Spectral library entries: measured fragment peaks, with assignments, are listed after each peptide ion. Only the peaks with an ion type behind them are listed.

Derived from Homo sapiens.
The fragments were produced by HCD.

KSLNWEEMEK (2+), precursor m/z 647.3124
129.103 100 y1-18
130.087 35 y1-17
147.113 36 y1
159.093 6 immonium W
200.140 14 int LN-28
216.135 5 b2
228.135 29 int LN
258.146 13 y2-18
276.156 12 y2
407.199 13 y3
518.233 9 y4-18
536.240 31 y4
559.212 9 int NWEE
638.806 30 prec-17^2+
665.281 11 y5
851.363 32 y6
1078.486 16 y8
1165.521 59 y9
Match confidence: confident